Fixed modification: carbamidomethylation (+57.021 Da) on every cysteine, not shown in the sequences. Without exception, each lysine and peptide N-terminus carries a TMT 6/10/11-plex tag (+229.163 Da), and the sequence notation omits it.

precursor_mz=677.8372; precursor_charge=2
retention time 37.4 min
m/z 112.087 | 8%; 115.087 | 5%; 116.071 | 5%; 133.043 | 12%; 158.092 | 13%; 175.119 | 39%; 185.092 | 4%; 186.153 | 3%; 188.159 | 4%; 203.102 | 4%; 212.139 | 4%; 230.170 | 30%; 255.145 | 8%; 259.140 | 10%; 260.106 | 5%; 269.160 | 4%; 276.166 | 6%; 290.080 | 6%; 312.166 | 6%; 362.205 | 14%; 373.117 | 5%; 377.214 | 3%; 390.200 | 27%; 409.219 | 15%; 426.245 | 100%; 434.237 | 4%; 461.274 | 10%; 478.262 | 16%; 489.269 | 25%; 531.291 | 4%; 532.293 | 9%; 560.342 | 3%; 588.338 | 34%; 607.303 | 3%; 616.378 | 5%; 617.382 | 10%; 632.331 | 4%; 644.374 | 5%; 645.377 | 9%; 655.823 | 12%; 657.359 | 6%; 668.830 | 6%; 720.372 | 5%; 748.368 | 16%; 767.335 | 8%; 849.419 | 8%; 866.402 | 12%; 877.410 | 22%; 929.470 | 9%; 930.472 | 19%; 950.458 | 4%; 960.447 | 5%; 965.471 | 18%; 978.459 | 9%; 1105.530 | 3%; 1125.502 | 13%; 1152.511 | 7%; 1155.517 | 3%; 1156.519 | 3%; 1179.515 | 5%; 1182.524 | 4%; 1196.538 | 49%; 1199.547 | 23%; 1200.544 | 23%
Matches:
* CVVCETTTR (confidence 99%)
Monoisotopic mass: 1353.6584 Da; Error: +1.1 ppm; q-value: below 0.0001; Protein: Viking, isoform A (vkg, Q9VMV5); Protein positions: 1618-1626; Order not fixed by the main ion series: none
Annotated peaks: 175.119 -> y1 | 276.166 -> y2 | 377.214 -> y3 | 478.262 -> y4 | 607.303 -> y5 | 767.335 -> y6 | 866.402 -> y7 | 965.471 -> y8 | 390.200 -> b1 | 489.269 -> b2 | 588.338 -> b3 | 748.368 -> b4 | 877.410 -> b5 | 978.459 -> b6 | 158.092 -> y1-NH3 | 259.140 -> y2-NH3 | 960.447 -> b6-H2O | 362.205 -> a1 | 461.274 -> a2 | 560.342 -> a3 | 720.372 -> a4 | 849.419 -> a5 | 950.458 -> a6 | 668.830 -> p-H2O^2 | 112.087 -> imm(R-NH3) | 133.043 -> imm(C(cam)) | 230.170 -> tag ion

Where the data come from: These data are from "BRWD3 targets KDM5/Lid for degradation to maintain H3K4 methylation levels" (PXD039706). The analysed material came from Drosophila melanogaster. Proteolysis: trypsin. Recorded with HCD fragmentation (instrument: Orbitrap Fusion).